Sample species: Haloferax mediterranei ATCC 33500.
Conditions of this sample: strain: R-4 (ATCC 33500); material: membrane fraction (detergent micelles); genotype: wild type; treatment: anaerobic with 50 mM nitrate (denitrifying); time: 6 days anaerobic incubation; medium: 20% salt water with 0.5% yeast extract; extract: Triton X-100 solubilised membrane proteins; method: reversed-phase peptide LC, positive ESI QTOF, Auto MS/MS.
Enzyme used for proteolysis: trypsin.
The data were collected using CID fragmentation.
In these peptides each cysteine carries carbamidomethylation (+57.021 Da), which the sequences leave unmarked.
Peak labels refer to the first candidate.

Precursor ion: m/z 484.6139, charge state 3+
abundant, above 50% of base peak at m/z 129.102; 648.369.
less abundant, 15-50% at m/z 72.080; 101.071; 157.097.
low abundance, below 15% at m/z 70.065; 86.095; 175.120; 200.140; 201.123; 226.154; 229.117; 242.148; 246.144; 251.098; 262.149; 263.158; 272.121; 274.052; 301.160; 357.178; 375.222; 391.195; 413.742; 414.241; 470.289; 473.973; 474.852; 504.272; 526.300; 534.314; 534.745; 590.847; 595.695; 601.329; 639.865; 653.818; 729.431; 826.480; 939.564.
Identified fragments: y1 175.12, y2 262.15, y3 391.20, y4 504.27, y5 601.33, y6 729.43, y7 826.48, y7^2 413.74, y8 939.56, y8^2 470.29, y9^2 534.31, y10^2 590.85, y11^2 648.37, b2 157.10, b3 272.12, y11-NH3^2 639.87, a2 129.10, int DL-CO 201.12, int PK 226.15, int DL 229.12, int LQ 242.15, int DLQ 357.18, immonium P 70.07, immonium V 72.08, immonium L/I 86.10, immonium Q 101.07
Sequence: GVDLQLPKPIESR
Confidence: firm
Mods: none
Precursor mass error: +3.8 ppm
Backbone bonds with an ion: 11 of 12
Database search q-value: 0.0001
Species: Haloferax mediterranei
Measured neutral mass: 1450.820 Da
Residues the ladder does not order: G1-V2